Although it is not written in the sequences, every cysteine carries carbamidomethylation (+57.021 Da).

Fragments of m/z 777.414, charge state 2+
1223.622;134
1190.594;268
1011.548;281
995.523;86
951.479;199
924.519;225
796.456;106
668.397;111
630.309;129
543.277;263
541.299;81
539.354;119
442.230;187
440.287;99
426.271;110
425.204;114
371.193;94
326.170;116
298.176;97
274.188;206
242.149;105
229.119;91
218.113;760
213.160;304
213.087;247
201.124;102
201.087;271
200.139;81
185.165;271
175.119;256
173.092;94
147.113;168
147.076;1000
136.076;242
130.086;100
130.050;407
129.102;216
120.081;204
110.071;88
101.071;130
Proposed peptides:
  VLVNIEQQSPDIAQ - 99%
Chemical formula: C67H112N18O24
Theoretical neutral mass: 1552.8097 Da
Intensity explained: 66%
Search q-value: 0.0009
Observed mass: 1552.813 Da
Termini: one end was not made by the enzyme
Peak labels:
1223.622;134 (b(11))
1190.594;268 (none)
1011.548;281 (b(9))
995.523;86 (none)
951.479;199 (none)
924.519;225 (b(8))
796.456;106 (b(7))
668.397;111 (b(6))
630.309;129 (y(6))
543.277;263 (y(5))
541.299;81 (none)
539.354;119 (b(5))
442.230;187 (none)
440.287;99 (internal LVNI)
426.271;110 (b(4))
425.204;114 (none)
371.193;94 (internal IEQ)
326.170;116 (internal PDI)
298.176;97 (none)
274.188;206 (none)
242.149;105 (none)
229.119;91 (internal DI)
218.113;760 (y(2))
213.160;304 (b(2))
213.087;247 (internal PD)
201.124;102 (internal DI-CO)
201.087;271 (y(2)-NH3)
200.139;81 (none)
185.165;271 (a(2))
175.119;256 (none)
173.092;94 (none)
147.113;168 (none)
147.076;1000 (y(1))
136.076;242 (none)
130.086;100 (none)
130.050;407 (y(1)-NH3)
129.102;216 (none)
120.081;204 (none)
110.071;88 (none)
101.071;130 (Q immonium)

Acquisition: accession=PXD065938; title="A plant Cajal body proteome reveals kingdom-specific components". In terms of species, the sample is from Nicotiana benthamiana. The sample: material: leaf nuclear fractions and isolated Cajal bodies; extract: fluorescence-activated sorted nuclei and particles, crosslink reversed; method: label-free, Orbitrap Exploris 480, top20 HCD; pooled peak list. The proteins were cleaved with trypsin. Processing: isotope clusters collapsed and converted to charge 1; other peaks left as measured.